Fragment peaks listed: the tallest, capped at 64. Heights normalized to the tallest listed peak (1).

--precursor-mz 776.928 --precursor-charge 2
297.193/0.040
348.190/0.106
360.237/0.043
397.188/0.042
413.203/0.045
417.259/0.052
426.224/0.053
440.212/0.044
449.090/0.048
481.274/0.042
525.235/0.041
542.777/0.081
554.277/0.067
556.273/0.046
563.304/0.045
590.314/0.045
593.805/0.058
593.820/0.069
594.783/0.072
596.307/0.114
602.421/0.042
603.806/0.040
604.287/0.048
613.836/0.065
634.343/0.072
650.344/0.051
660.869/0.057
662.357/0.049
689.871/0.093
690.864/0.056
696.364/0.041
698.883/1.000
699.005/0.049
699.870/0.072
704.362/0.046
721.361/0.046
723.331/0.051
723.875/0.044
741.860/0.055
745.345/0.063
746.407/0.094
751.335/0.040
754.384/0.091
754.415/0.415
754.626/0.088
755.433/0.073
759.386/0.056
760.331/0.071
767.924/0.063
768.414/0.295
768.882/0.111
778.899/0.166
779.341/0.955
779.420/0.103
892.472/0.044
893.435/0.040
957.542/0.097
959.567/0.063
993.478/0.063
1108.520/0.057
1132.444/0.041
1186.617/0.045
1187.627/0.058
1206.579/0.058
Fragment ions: 957.54 is y9, 1186.62 is y11, 593.82 is y11^2+, 650.34 is y12^2+, 698.88 is y13^2+, 481.27 is b4, 596.31 is b5, 689.87 is b13^2+, 767.92 is precursor-H2O^2+, 768.41 is precursor-NH3^2+, 440.21 is int PIND, 1187.63 is y11 isotope
ID: (+57.02)-VPINDGNGEAILKR 35%

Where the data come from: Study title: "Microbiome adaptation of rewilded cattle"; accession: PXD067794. The material is from Bos taurus. Sample details: material: feces; setting: rewilded free-ranging herd, forest and coastal foraging; extract: microbial cell protein, in-gel tryptic digest. Protease used: trypsin. Instrument used: timsTOF Pro.